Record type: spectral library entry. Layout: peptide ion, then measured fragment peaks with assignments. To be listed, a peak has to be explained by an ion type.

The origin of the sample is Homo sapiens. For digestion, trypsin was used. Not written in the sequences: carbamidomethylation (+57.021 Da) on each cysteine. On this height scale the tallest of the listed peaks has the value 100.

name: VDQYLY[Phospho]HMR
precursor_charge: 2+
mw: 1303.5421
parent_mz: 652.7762
mz: [506.2211,537.2170,545.7266,603.2488,603.7458,603.7835,644.2665,686.2453,799.3274,962.3979,1073.4271,1205.4816]
i: [8.7,42.7,28.3,57.9,68.8,11.9,15.4,28.6,97.0,100.0,14.7,7.1]
assignment: ["b4","y7-NH3(2+)","y7(2+)","y8(2+)","y8(2+) iso1","precursor-H3PO4(2+)","precursor-NH3(2+)","y4","y5","y6","y7-NH3","y8"]
Conf.: 99%

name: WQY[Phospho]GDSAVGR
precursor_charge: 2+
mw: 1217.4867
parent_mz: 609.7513
mz: [232.1399,287.1537,298.1216,315.1411,489.2824,507.7128,558.1761,560.7660,600.7427,601.2413,904.3599,1032.4172]
i: [2.7,3.8,4.0,4.1,4.3,6.1,3.0,100.0,2.9,6.2,11.5,7.6]
assignment: ["y2","a2","b2-NH3","b2","y5","y9-H2O(2+)","b3","precursor-H3PO4(2+)","precursor-H2O(2+)","precursor-NH3(2+)","y8","y9"]
Conf.: 99%

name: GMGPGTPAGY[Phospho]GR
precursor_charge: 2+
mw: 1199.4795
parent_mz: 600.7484
mz: [350.6416,392.1617,400.1634,401.1671,469.1988,473.2162,475.1742,478.2041,483.2024,497.7098,501.2130,506.7167,532.1898,591.7430,603.2293,651.2933,683.2543,700.2831,783.3212,801.3298,840.3410,858.3523,955.4060,994.4140,1012.4269]
i: [2.9,2.7,1.5,1.8,8.1,1.2,1.2,16.5,10.9,11.5,6.9,14.6,4.8,9.0,9.5,1.2,2.5,100.0,1.9,9.1,2.7,8.7,5.2,1.9,6.2]
assignment: ["y6(2+)","y7-H2O(2+)","b5","y7(2+)","y9-H2O(2+)","a6","y3","y9(2+)","b6-H2O","y10-H2O(2+)","b6","y10(2+)","y4","precursor-H2O(2+)","y5","b8-H2O","y6-NH3","y6","y7-H2O","y7","y8-H2O","y8","y9","y10-H2O","y10"]
Conf.: 99%

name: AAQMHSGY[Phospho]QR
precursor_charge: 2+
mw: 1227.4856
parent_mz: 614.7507
mz: [271.1377,402.1762,405.1537,414.1702,479.6791,511.2428,534.7067,539.2395,543.7085,565.7595,579.2366,603.2288,605.7402,606.2413,626.2687,690.2624,809.3083,827.3185,926.3214,958.3594,1140.4330]
i: [6.2,9.0,18.3,9.3,8.5,23.5,34.3,30.4,15.4,6.8,7.5,65.3,31.1,52.3,15.9,100.0,7.9,29.3,5.1,28.4,5.8]
assignment: ["b3","b4","y6-H2O(2+)","y6(2+)","y7(2+)","a5","y8-H2O(2+)","b5","y8(2+)","precursor-H3PO4(2+)","y9(2+)","y4","precursor-H2O(2+)","precursor-NH3(2+)","b6","y5","y6-H2O","y6","b8","y7","y9-NH3"]
Conf.: 99%

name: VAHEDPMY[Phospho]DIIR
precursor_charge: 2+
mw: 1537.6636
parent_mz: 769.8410
mz: [308.1669,401.2857,437.2104,453.1706,472.1255,516.3162,552.2413,649.2909,684.7833,720.3043,720.8517,760.8358,761.3315,890.3740,987.4321,1102.4562,1138.3833,1231.5155]
i: [29.4,4.1,22.6,10.1,8.2,10.4,100.0,7.6,68.6,25.7,15.0,8.7,18.4,8.3,41.4,14.3,6.7,6.7]
assignment: ["b3","y3","b4","internal AHED","internal PMY[Phospho]","y4","b5","b6","y10(2+)","y11(2+)","precursor-H3PO4(2+)","precursor-H2O(2+)","precursor-NH3(2+)","y6","y7","y8","b9","y9"]
Conf.: 99%